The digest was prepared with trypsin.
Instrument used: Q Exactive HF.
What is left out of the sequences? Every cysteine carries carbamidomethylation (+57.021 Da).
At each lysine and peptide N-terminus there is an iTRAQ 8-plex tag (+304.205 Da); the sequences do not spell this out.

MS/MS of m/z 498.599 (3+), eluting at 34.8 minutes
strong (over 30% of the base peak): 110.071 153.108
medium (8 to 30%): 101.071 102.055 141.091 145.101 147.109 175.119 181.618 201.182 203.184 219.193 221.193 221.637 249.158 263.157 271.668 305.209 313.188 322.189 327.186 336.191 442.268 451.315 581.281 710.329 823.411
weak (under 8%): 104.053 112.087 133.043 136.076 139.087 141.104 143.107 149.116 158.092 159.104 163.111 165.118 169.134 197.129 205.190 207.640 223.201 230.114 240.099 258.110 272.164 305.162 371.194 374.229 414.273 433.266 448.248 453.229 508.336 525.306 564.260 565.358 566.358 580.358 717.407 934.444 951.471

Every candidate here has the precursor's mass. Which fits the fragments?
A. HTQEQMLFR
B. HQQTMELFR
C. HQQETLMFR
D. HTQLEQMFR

HTQLEQMFR, listed as D. The number of matched b and y ions is 8 for A, 4 for B, 5 for C and 11 for D.

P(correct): 0.99
Explained peaks:
101.071  immonium Q
102.055  immonium E
104.053  immonium M
110.071  immonium H
112.087  immonium R-NH3
158.092  y1-NH3+
175.119  y1+
221.637  b1++
230.114  internal TQ
240.099  internal EQ-H2O
258.110  internal EQ
263.157  b2-H2O++
272.164  b2++
305.162  y2-NH3+
322.189  y2+
327.186  b3-H2O++
336.191  b3++
371.194  internal QLE
414.273  a1+
442.268  b1+
448.248  b5-H2O++
453.229  y3+
525.306  b2-H2O+
564.260  y4-NH3+
581.281  y4+
710.329  y5+
823.411  y6+
934.444  y7-NH3+
951.471  y7+